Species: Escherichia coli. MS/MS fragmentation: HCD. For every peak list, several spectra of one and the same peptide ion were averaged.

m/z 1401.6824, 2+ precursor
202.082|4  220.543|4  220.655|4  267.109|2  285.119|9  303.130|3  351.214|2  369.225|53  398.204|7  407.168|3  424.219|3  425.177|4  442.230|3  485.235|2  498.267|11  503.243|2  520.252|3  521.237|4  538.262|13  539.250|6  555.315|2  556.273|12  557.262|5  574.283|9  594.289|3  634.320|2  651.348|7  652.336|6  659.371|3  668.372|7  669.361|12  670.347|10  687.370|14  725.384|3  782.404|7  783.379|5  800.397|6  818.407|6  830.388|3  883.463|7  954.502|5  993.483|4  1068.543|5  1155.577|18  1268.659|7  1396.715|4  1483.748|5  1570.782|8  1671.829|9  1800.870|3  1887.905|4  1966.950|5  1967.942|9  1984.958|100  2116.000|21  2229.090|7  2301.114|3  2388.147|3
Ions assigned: 1984.96 [y19], 369.23 [y3], 2116.00 [y20], 1155.58 [y11], 687.37 [b7], 669.36 [b7-H2O], 556.27 [b6-H2O], 498.27 [y4], 670.35 [b7-NH3], 1967.94 [y19-NH3], 574.28 [b6], 285.12 [b3-H2O], 1671.83 [y16], 1570.78 [y15], 651.35 [y6-NH3], 1268.66 [y12], 2229.09 [y21], 668.37 [y6], 883.46 [y8], 398.20 [b4-H2O], 800.40 [b8-H2O], 818.41 [b8], 954.50 [y9], 1483.75 [y14], 1966.95 [y19-H2O], 1068.54 [y10], 557.26 [b6-NH3], 202.08 [b2], 1887.91 [y18], 1396.72 [y13], 1800.87 [y17], 303.13 [b3], 659.37 [a7], 351.21 [y3-H2O], 503.24 [b5], 485.24 [b5-H2O]
Shortlist:
* NSTLSALMPSETSSQISNATNGIEPPR 99%
Modified residues: none
Intensity explained: 82%
Protein match: Ribonucleoside-diphosphate reductase 1 subunit alpha (nrdA, P00452)
Protein positions: 613-639